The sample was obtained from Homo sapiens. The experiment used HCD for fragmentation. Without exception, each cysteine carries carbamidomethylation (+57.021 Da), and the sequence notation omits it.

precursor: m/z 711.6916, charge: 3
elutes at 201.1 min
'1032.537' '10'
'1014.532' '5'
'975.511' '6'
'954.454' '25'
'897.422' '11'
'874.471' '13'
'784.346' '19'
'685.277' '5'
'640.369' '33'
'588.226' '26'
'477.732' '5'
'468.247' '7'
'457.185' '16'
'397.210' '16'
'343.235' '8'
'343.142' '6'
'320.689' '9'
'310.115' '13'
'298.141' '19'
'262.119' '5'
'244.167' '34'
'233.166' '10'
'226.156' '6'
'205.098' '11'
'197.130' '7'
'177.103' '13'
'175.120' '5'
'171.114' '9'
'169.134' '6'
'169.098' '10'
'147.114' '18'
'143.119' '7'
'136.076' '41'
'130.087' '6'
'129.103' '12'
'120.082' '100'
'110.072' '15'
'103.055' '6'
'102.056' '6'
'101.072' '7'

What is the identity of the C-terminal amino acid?
That is lysine (K).

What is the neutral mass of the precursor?
Mass (neutral) 2132.053 Da, computed as (m/z − 1.00728) × 3.

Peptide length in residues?
Residues: 20.

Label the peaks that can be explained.
mz,ion
147.114,y1 +K
244.167,y2 +P
343.235,y3 +V
640.369,y6 +PAE
320.689,y6 2+
874.471,y8 +YA
975.511,y9 +T
1032.537,y10 +G
310.115,b3 +DGH
457.185,b4 +F
588.226,b5 +M
685.277,b6 +P
343.142,b6 2+
784.346,b7 +V
954.454,b9 +LG
477.732,b9 2+
129.103,y1-H2O
130.087,y1-NH3
226.156,y2-H2O
1014.532,y10-H2O
143.119,LG-CO internal
169.098,AP internal
169.134,PV-CO internal
171.114,LG internal
177.103,GF-CO internal
197.130,PV internal
205.098,GF internal
262.119,GFG internal
298.141,PAE internal
397.210,PAEV internal
102.056,imm E
110.072,imm H
120.082,imm F
136.076,imm Y

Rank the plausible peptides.
DGHFMPVLGFGTYAPAEVPK (confidence 99%)

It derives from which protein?
Aldo-keto reductase family 1 member C1 (AKR1C1, Q04828), residues 12 to 31 (other genes whose proteins hold it: 1).

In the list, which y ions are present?
y1, y2, y3, y6, y8, y9 and y10.